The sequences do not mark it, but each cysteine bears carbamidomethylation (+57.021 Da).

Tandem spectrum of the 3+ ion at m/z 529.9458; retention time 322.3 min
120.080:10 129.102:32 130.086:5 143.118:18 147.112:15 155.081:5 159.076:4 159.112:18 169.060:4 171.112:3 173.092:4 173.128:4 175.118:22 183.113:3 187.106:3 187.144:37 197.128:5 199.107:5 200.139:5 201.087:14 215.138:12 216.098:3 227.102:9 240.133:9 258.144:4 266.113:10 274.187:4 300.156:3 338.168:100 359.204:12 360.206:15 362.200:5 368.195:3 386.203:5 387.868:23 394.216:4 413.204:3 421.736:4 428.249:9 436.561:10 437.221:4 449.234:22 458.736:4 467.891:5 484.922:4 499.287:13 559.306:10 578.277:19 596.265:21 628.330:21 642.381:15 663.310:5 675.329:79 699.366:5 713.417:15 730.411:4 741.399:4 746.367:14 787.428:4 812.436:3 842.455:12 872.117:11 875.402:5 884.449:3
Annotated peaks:
- y1, 147.112
- y3, 362.200
- y4, 449.234
- y5, 578.277
- y6, 675.329
- y6(2+), 338.168
- y7, 746.367
- y8, 875.402
- b2, 215.138
- b6, 642.381
- b7, 713.417
- b8, 842.455
- b8(2+), 421.736
- y1-H2O, 129.102
- y1-NH3, 130.086
- y3-NH3(2+), 173.092
- b2-H2O, 197.128
- a2, 187.144
- int. PE-CO, 199.107
- int. KA, 200.139
- int. AE, 201.087
- int. NT, 216.098
- int. PE, 227.102
- int. ADL, 300.156
- int. IKAD, 428.249
Peptide matches:
1. TIKADLAEAPESNTK	high
Monoisotopic mass: 1586.8152 Da | Precursor mass error: +0.3 ppm | Share of listed intensity explained: 59% | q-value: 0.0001 | Source protein: ATP synthase subunit gamma (TRIADDRAFT_63188, B3RI33) | Protein positions: 89-103 | Measured neutral mass: 1586.816 Da | Order not fixed by the main ion series: T1-I2, K3-L6, N13-T14

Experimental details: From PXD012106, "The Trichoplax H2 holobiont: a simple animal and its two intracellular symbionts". Derived from Trichoplax sp. H2. Cleavage enzyme: trypsin. Spectra were recorded on Q Exactive using HCD fragmentation.